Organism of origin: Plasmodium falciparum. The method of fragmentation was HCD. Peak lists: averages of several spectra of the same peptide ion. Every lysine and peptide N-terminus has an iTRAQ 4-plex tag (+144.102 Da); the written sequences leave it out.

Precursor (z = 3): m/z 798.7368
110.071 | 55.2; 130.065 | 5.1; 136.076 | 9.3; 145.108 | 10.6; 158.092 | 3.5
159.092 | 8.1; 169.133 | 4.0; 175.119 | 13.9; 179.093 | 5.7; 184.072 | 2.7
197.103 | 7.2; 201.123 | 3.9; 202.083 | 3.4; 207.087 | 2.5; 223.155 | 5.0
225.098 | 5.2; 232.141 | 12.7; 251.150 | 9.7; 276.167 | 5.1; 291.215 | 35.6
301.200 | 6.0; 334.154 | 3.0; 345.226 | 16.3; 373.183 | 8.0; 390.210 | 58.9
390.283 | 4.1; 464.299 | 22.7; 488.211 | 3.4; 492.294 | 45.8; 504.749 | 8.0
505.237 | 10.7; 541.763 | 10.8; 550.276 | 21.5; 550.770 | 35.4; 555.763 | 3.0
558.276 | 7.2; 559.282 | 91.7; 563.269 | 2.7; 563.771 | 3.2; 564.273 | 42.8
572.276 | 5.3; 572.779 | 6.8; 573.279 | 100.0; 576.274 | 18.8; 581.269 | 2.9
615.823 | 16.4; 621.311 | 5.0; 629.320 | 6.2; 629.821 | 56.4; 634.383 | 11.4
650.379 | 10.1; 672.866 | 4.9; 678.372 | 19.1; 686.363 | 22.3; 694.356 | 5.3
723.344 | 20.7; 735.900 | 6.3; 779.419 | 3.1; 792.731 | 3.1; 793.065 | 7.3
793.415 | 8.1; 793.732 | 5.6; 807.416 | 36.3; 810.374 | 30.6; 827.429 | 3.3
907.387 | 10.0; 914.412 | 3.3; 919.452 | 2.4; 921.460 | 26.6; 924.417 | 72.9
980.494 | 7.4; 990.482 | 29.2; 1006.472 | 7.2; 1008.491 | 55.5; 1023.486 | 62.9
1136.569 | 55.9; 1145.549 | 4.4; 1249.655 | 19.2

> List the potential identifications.
1. SLFWENSHLLVNSFADNTR - 99%

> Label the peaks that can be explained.
immonium H at 110.071 | intact tag at 145.108 | y1-17 at 158.092 | immonium W at 159.092 | y1 at 175.119 | internal-NS-18 at 184.072 | internal-SH-28 at 197.103 | internal-NS at 202.083 | internal-SH-18 at 207.087 | internal-HL-28 at 223.155 | internal-SH at 225.098 | b1 at 232.141 | internal-HL at 251.150 | y2 at 276.167 | internal-FW at 334.154 | b2 at 345.226 | y3-17 at 373.183 | y3 at 390.210 | a3 at 464.299 | y4-17 at 488.211 | b3 at 492.294 | y4 at 505.237 | b8-18(2+) at 564.273 | b8(2+) at 573.279 | y5 at 576.274 | b9-17(2+) at 621.311 | b9(2+) at 629.821 | a4 at 650.379 | b4 at 678.372 | b10(2+) at 686.363 | y6 at 723.344 | b11(2+) at 735.900 | a5 at 779.419 | precursor-18(3+) at 792.731 | precursor-17(3+) at 793.065 | b5 at 807.416 | y7 at 810.374 | b13-18(2+) at 827.429 | y8-17 at 907.387 | b6 at 921.460 | y8 at 924.417 | a7 at 980.494 | b7-18 at 990.482 | b7 at 1008.491 | y9 at 1023.486 | y10 at 1136.569 | b8 at 1145.549 | y11 at 1249.655

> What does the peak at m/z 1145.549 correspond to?
m/z 1145.549 = b8; the first 8 residues (SLFWENSH), charge 1+.

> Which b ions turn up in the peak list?
b1, b2, b3, b4, b5, b6, b7, b8, b9, b10 and b11.

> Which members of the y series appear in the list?
y1, y2, y3, y4, y5, y6, y7, y8, y9, y10 and y11.